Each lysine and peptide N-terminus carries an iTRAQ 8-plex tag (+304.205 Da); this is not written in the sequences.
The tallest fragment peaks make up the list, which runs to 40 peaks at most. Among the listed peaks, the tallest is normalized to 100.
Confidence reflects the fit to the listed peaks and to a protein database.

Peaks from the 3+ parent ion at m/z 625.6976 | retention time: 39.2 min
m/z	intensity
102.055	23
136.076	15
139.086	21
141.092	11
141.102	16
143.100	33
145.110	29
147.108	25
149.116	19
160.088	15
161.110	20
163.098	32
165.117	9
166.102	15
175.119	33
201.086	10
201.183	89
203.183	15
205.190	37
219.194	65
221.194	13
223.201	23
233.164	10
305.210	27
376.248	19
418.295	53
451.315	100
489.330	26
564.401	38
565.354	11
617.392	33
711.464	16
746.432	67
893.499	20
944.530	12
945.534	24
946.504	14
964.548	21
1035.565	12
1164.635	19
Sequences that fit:
1. LAQEFAAEFLK, 99%
Chemical formula: C74[13C]14H139N19[15N]2O23 | Theoretical neutral mass: 1874.0763 Da | Error: -2.8 ppm | Share of listed intensity explained: 42% | Bonds covered: 10 of 10
Peak annotations: 102.055 [Imm-E] | 305.210 [whole tag] | 418.295 [b1] | 451.315 [y1] | 489.330 [b2] | 564.401 [y2] | 617.392 [b3] | 711.464 [y3] | 746.432 [b4] | 893.499 [b5] | 964.548 [b6] | 1035.565 [b7] | 1164.635 [b8]

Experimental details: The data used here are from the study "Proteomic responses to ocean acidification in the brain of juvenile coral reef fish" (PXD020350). Organism of origin: Acanthochromis polyacanthus. Experimental condition: material: whole brain; time: juvenile, 5 weeks old; extract: protein, tryptic peptides, SCX fractionated; mixed channels: control and elevated CO2 (short-term, long-term, inter-generational) for sensitive and tolerant parental phenotypes. The digestion used trypsin. The measurements were made on Q Exactive HF.